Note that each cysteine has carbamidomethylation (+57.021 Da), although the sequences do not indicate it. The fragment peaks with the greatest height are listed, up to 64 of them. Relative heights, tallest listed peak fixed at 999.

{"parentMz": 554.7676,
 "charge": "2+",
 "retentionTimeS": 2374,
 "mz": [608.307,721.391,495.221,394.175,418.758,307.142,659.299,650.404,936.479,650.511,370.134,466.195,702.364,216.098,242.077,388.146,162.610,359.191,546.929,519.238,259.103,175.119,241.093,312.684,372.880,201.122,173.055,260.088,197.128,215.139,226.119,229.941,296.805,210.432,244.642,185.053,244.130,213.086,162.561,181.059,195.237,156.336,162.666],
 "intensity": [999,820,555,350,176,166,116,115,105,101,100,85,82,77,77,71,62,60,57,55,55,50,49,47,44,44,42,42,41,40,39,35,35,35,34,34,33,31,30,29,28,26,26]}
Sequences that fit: {"N[Deamidated]GSQILTSCK": "near certain, 98%"}
Cleavages seen: 7 of 9 | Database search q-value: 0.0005 | Protein: Coronin (LOC113046356, A0A6P6JTL5) | Protein positions: 186-195 | Stretches of unproven order: N1-G2, C9-K10
Labelled peaks:
| m/z | ion |
|---|---|
| 173.055 | b2 |
| 197.128 | internal-LT-H2O |
| 215.139 | internal-LT |
| 216.098 | internal-SQ |
| 242.077 | b3-H2O |
| 260.088 | b3 |
| 307.142 | y2 |
| 370.134 | b4-H2O |
| 388.146 | b4 |
| 394.175 | y3 |
| 495.221 | y4 |
| 608.307 | y5 |
| 721.391 | y6 |
| 936.479 | y8 |

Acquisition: The biological source of the sample is Carassius carassius. Sample details: material: brain; extract: phosphopeptides (TiO2 enrichment). Protease used: trypsin. The experiment used Q Exactive as its mass spectrometer.